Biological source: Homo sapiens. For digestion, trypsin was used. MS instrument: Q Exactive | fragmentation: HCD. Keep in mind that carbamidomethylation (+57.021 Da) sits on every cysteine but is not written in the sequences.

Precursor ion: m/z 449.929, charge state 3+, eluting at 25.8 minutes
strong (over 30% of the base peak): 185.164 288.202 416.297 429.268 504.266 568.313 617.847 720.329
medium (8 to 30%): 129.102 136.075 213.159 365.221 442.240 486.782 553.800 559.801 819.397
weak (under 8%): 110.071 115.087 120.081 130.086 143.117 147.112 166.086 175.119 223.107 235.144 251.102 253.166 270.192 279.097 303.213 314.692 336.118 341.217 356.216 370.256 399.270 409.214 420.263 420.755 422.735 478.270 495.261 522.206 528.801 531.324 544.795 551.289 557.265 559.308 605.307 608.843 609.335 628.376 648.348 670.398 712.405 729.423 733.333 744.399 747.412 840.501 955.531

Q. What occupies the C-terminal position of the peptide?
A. Lysine (K)

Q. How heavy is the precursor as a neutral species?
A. 1346.765 Da, from (m/z − 1.00728) × 3.

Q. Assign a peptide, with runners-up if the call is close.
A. LVYDGIRDIRK
Confidence: 0.99

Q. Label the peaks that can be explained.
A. 129.102 -> y1-H2O, 130.086 -> y1-NH3, 136.075 -> imm Y, 147.112 -> y1, 185.164 -> a2, 213.159 -> b2, 251.102 -> int. YD-CO, 270.192 -> int. IR, 279.097 -> int. YD, 303.213 -> y2, 336.118 -> int. YDG, 399.270 -> y3-NH3, 416.297 -> y3, 420.263 -> y7-H2O 2+, 420.755 -> y7-NH3 2+, 429.268 -> y7 2+, 442.240 -> int. DGIR, 478.270 -> y8-NH3 2+, 486.782 -> y8 2+, 531.324 -> y4, 559.308 -> y9-H2O 2+, 559.801 -> y9-NH3 2+, 568.313 -> y9 2+, 608.843 -> y10-H2O 2+, 609.335 -> y10-NH3 2+, 617.847 -> y10 2+, 670.398 -> y5-NH3, 840.501 -> y7-NH3, 955.531 -> y8-NH3

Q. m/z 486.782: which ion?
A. The annotation at m/z 486.782 is y8 2+, which stands for the last 8 residues (DGIRDIRK), charge 2+.

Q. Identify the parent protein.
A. Catenin alpha-1 (CTNNA1, P35221), residues 617 to 627.

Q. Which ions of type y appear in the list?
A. y1, y2, y3, y4, y7, y8, y9 and y10.